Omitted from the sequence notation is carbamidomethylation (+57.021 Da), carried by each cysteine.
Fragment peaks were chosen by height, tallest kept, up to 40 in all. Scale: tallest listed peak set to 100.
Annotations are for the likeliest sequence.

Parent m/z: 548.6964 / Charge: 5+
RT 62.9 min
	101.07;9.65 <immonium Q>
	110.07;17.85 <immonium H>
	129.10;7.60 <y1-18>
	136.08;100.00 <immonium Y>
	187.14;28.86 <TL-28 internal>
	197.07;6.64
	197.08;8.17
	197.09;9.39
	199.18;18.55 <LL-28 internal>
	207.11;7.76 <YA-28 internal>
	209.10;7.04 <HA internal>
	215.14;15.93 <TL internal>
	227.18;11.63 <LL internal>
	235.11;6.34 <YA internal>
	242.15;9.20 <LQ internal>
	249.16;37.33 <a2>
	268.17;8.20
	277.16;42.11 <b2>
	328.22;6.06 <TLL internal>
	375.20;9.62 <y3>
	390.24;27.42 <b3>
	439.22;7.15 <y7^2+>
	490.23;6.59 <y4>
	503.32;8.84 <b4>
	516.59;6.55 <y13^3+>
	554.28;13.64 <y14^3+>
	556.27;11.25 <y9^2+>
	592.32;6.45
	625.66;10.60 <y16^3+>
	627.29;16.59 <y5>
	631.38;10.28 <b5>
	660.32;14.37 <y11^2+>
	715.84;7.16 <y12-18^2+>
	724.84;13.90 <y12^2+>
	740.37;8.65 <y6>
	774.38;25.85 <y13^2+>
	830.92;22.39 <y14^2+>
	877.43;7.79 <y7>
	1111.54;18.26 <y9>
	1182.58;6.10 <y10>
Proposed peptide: IYLLQYATLLVEHAPHHIHDNNK
Confidence: 99%
Other candidates: nothing close
Elemental formula: C126H191N35O34
Calculated mass: 2738.4293 Da
Precursor mass error: +6.0 ppm
Explained intensity: 94%
Cleavages seen: 16 of 22
Protein: Transformation/transcription domain-associated protein (TRRAP, Q9Y4A5)
Protein positions: 1830-1852
Taxon: Homo sapiens
Measured neutral mass: 2738.446 Da
Stretches of unproven order: I1-Y2, Y6-A7, T8-L9, P15-H16, N21-K23

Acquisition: organism=Homo sapiens. Recorded for this sample: strain: HEK293; material: cells; fraction: 10. Proteins were subjected to digestion with trypsin. Fragmentation by HCD.